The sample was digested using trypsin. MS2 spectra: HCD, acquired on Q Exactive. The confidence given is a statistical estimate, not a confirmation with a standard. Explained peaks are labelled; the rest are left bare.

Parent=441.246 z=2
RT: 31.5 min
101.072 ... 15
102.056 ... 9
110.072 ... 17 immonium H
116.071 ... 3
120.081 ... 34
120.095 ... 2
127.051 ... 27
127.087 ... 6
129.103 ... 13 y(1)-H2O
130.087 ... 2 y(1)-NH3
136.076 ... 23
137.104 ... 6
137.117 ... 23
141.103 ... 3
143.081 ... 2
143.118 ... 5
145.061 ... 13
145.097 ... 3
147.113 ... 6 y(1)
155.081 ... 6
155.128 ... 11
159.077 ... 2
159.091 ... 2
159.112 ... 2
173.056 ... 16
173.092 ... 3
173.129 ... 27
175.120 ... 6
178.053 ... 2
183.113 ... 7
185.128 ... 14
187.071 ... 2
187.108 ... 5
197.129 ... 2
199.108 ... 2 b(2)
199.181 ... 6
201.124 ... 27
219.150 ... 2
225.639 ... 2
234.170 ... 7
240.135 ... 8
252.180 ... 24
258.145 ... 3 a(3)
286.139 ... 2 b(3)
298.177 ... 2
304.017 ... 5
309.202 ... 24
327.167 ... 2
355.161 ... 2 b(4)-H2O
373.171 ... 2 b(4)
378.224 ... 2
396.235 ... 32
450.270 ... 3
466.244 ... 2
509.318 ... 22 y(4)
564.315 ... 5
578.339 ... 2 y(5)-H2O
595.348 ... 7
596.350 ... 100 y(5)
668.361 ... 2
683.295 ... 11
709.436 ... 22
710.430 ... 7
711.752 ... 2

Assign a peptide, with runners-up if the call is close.
TPSSPHKK, probability 0.90

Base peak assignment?
The ion y(5) gives the peak at m/z 596.350; it corresponds to the last 5 residues (SPHKK), charge 1+.

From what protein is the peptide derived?
Histone-lysine N-methyltransferase SETD5 (SETD5, Q9C0A6, Homo sapiens), residues 1122 to 1129.